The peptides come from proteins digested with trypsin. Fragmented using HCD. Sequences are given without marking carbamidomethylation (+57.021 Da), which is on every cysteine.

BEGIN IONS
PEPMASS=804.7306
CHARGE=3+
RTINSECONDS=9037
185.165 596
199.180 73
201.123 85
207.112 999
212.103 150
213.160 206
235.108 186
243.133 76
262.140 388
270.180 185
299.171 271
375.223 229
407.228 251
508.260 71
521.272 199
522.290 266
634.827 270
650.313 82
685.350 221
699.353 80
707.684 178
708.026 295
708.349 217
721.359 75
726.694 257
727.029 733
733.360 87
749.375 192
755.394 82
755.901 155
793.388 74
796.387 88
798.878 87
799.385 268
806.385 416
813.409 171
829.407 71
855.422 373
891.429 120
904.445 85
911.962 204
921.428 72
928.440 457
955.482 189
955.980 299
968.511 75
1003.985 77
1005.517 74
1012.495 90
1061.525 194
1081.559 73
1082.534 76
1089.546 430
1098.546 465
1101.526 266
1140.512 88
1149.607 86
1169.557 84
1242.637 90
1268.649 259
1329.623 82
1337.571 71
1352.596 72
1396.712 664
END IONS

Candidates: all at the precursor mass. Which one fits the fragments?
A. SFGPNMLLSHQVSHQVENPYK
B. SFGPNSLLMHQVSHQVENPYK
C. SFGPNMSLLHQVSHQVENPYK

Choose B, SFGPNSLLMHQVSHQVENPYK. b and y ion matches: 10 for A, 13 for B and 10 for C.

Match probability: 0.99
Identified fragments:
407.228  y3
521.272  y4
650.313  y5
749.375  y6
1101.526  y9
733.360  y12++
798.878  y13++
855.422  y14++
911.962  y15++
955.482  y16++
1012.495  y17++
707.684  y18+++
1089.546  y19++
726.694  y19+++
235.108  b2
1003.985  y17-NH3++
799.385  b8-NH3
207.112  a2
955.980  y16++ M+1